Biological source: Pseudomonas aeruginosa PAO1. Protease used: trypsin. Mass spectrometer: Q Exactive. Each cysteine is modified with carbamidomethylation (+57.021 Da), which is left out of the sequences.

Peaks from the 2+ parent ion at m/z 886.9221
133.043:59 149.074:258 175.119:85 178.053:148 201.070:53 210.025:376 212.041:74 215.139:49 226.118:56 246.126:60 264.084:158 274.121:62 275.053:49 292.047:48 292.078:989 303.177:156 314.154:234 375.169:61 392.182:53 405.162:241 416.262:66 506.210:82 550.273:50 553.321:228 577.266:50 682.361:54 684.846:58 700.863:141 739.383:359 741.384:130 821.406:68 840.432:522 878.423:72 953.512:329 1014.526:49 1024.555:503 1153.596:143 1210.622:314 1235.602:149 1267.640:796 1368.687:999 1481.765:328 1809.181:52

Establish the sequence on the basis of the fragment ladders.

The uncharged mass of the precursor at m/z 886.9221 (2+) is 1771.830 Da.

y ladder, read from the C-terminal end, beginning with water plus a proton (19.018):
y1 175.119: +156.101 = R
y2 303.177: +128.058 = Q
y3 416.262: +113.085 = L/I
y4 553.321: +137.059 = H
y5 682.361: +129.040 = E
y6 739.383: +57.022 = G
y7 840.432: +101.049 = T
y8 953.512: +113.080 = L/I
y9 1024.555: +71.043 = A
y10 1153.596: +129.041 = E
y11 1210.622: +57.026 = G
y12 1267.640: +57.018 = G
y13 1368.687: +101.047 = T
y14 1481.765: +113.078 = L/I
Going from the last y ion to the whole peptide (MH+): 291.07 = maybe C(+57.02) + M; order not shown

b ladder, read from the N-terminal end, beginning with a proton (1.007):
b2 292.078: +291.071 = maybe C(+57.02) + M; order not shown
b3 405.162: +113.084 = L/I
b4 506.210: +101.048 = T

Reading, N- to C-terminus: [291.071]LTGGEALTGEHLQR (unresolved stretches are given as masses). Leu and Ile weigh the same, so both are written L.

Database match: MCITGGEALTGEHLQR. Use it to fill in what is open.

MC(cam) accounts for the 291.071 gap (calc. 291.071).
Peptide mass: 1771.835 Da (calculated).

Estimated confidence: confident
Marked peaks:
1368.69: y13
292.08: b2
1267.64: y12
840.43: y7
1024.56: y9
739.38: y6
953.51: y8
1481.77: y14
1210.62: y11
405.16: b3
553.32: y4
264.08: a2
303.18: y2
1153.60: y10
741.38: y14 2+
175.12: y1
506.21: b4
821.41: y15 2+
416.26: y3
274.12: CI internal
375.17: CIT internal
246.13: CI-CO internal
133.04: immonium C(cam)
684.85: y13 2+
682.36: y5
215.14: IT internal